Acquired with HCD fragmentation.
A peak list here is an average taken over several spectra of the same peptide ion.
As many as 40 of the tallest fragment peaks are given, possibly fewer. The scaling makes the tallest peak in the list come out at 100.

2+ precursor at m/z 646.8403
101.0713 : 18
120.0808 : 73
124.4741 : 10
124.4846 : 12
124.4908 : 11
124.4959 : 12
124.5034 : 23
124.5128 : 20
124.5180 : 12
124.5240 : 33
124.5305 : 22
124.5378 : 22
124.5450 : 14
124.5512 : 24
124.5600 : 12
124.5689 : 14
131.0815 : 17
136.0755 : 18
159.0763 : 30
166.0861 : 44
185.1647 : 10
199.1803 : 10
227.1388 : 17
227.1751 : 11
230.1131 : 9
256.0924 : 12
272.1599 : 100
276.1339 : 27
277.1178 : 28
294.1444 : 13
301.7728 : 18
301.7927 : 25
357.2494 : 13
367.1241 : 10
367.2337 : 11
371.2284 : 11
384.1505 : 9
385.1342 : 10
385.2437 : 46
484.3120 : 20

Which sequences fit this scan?
SALLVLEDGTQF 0.99

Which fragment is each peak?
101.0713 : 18 Imm-Q
120.0808 : 73 Imm-F
124.4741 : 10 none
124.4846 : 12 none
124.4908 : 11 none
124.4959 : 12 none
124.5034 : 23 none
124.5128 : 20 none
124.5180 : 12 none
124.5240 : 33 none
124.5305 : 22 none
124.5378 : 22 none
124.5450 : 14 none
124.5512 : 24 none
124.5600 : 12 none
124.5689 : 14 none
131.0815 : 17 a2
136.0755 : 18 none
159.0763 : 30 b2
166.0861 : 44 y1
185.1647 : 10 none
199.1803 : 10 int LL-CO
227.1388 : 17 none
227.1751 : 11 int LL
230.1131 : 9 int TQ
256.0924 : 12 none
272.1599 : 100 b3
276.1339 : 27 y2-H2O
277.1178 : 28 y2-NH3
294.1444 : 13 y2
301.7728 : 18 none
301.7927 : 25 none
357.2494 : 13 a4
367.1241 : 10 none
367.2337 : 11 b4-H2O
371.2284 : 11 none
384.1505 : 9 none
385.1342 : 10 none
385.2437 : 46 b4
484.3120 : 20 b5

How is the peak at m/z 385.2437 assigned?
The annotation at m/z 385.2437 is b4, which stands for the first 4 residues (SALL), charge 1+.

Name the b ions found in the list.
b2, b3, b4 and b5.

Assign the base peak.
The m/z 272.1599 peak is b3, meaning the first 3 residues (SAL), charge 1+.

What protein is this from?
Carbamoyl phosphate synthase small chain (carA, P0A6F1), residues 4 to 15.